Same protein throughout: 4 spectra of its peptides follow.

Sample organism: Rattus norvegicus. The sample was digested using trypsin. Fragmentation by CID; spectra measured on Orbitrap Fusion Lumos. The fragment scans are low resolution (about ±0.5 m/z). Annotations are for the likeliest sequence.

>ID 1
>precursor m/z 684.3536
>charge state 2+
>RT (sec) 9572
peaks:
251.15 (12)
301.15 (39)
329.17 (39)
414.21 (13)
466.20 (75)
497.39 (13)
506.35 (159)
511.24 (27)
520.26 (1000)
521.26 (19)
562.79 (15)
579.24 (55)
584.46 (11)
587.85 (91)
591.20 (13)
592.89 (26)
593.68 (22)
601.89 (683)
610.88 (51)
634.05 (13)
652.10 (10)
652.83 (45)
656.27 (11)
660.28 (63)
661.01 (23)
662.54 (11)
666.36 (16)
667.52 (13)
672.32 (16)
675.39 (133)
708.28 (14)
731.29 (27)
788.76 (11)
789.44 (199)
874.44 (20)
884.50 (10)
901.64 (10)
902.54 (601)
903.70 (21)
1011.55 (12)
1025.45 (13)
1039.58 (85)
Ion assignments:
b7 2+ 520.26
b8 2+ 601.89
b6 902.54
b5 789.44
parent-H2O 2+ 675.39
b7 1039.58
y3 466.20
b4 660.28
y4 579.24
y2 329.17
b6 M+1 903.70
Plausible peptides:
1. (tmt)-ITSEELHYF (confidence 0.99)

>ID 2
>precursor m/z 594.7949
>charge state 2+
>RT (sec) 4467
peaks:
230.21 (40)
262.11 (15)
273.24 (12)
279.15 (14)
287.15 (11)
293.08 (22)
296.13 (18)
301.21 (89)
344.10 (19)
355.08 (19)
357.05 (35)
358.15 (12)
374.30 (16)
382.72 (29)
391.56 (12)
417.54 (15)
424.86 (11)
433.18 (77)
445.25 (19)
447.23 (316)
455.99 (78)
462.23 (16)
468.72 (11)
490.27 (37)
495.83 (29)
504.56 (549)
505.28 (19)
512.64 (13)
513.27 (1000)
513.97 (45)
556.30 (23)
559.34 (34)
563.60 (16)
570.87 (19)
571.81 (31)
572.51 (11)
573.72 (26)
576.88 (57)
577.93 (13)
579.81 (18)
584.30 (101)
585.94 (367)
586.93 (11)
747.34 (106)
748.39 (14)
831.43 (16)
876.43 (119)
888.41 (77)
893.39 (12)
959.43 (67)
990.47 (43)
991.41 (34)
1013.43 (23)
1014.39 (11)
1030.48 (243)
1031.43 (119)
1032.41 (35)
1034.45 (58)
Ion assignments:
b7 2+ 504.56
parent-H2O 2+ 585.94
b6 2+ 447.23
b6-NH3 876.43
b5-NH3 747.34
b4-NH3 584.30
b1 301.21
y7 888.41
b7-NH3 990.47
b7-NH3 M+1 991.41
b5-NH3 M+1 748.39
Plausible peptides:
1. (tmt)-AGSRYENY (confidence 0.99)

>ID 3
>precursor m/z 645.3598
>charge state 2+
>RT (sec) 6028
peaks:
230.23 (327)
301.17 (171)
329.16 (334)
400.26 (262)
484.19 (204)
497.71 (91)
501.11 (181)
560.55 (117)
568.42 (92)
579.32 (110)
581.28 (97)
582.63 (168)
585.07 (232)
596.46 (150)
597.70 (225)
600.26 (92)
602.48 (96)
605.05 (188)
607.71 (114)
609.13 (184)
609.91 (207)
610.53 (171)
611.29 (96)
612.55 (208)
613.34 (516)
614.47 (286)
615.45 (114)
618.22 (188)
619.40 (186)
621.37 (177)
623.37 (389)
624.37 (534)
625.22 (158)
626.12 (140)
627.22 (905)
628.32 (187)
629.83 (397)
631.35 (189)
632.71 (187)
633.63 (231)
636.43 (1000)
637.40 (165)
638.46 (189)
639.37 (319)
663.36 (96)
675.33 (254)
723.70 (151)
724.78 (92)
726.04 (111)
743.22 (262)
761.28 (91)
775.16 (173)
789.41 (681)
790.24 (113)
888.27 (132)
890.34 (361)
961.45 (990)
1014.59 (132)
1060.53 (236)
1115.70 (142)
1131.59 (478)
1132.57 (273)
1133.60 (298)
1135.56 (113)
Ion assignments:
parent-H2O 2+ 636.43
y8 961.45
b5 789.41
y7 890.34
b1 329.16
y6 743.22
b2 400.26
b4 675.33
y4-NH3 484.19
y4 501.11
a1 301.17
b7 1014.59
b5 M+1 790.24
Plausible peptides:
1. (tmt)-VAFQNPQTR (confidence 0.99)

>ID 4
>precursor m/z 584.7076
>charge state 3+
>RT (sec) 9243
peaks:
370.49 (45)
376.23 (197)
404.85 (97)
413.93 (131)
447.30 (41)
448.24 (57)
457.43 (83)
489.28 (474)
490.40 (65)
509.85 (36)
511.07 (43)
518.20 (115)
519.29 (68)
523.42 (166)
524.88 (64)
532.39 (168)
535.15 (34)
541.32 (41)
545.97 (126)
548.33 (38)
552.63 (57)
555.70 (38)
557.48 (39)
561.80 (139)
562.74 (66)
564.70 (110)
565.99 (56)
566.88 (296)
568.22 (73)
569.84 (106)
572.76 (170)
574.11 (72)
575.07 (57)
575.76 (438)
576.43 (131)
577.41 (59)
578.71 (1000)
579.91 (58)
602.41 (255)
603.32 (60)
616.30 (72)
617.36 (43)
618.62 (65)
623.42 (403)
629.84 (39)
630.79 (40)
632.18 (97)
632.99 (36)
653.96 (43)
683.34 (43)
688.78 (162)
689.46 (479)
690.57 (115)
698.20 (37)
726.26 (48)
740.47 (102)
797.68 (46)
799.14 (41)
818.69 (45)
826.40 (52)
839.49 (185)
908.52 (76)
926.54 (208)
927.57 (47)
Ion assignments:
parent-H2O 3+ 578.71
y4 689.46
y2 489.28
b10 2+ 575.76
b11-H2O 2+ 623.42
b10-H2O 2+ 566.88
y3 602.41
b8 926.54
y1 376.23
b7 839.49
b9 2+ 532.39
b9-H2O 2+ 523.42
b12 2+ 688.78
y5 2+ or y10 3+ 413.93
y4 M+1 690.57
b6 740.47
y6 2+ 457.43
b8-H2O 908.52
y2 M+1 490.40
y3 M+1 603.32
y5 826.40
b8 M+1 927.57
b5 683.34
Plausible peptides:
1. (tmt)-ALVGLGVSHSILK(tmt) (confidence 0.99)

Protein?
Cytochrome b-c1 complex subunit 2, mitochondrial (Uqcrc2, P32551).

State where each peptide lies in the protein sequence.
AGSRYENY (66-73), VAFQNPQTR (163-171), ITSEELHYF (199-207), ALVGLGVSHSILK (218-230).

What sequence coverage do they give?
The protein has 452 residues and they cover 39 of them (9%).